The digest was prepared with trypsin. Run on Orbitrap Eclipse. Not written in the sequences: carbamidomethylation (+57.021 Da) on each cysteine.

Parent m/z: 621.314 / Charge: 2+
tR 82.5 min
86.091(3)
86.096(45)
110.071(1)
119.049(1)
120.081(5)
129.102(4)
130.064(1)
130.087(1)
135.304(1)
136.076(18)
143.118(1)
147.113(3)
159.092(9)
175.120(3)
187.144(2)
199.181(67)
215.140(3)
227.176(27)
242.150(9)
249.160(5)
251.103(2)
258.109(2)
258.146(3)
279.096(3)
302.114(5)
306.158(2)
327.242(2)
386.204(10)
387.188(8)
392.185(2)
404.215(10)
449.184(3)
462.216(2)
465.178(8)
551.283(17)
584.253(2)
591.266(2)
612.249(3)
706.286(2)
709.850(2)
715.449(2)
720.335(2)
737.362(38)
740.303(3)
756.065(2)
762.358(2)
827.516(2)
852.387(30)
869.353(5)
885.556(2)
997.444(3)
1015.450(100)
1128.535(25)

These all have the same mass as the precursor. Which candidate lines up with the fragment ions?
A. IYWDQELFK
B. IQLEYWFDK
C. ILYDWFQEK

Answer: C
Matched ions (b and y): 2 for A, 3 for B and 8 for C.

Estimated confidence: 0.99
Peak labels:
  147.11 y1
  404.22 y3
  551.28 y4
  737.36 y5
  852.39 y6
  1015.45 y7
  1128.54 y8
  227.18 b2
  129.10 y1-H2O
  130.09 y1-NH3
  258.15 y2-H2O
  386.20 y3-H2O
  387.19 y3-NH3
  720.34 y5-NH3
  997.44 y7-H2O
  199.18 a2
  251.10 internal YD-CO
  258.11 internal QE
  279.10 internal YD
  302.11 internal DW
  392.19 internal LYD
  449.18 internal DWF
  462.22 internal WFQ
  465.18 internal YDW
  612.25 internal YDWF
  86.10 imm(L/I)
  120.08 imm(F)
  136.08 imm(Y)
  159.09 imm(W)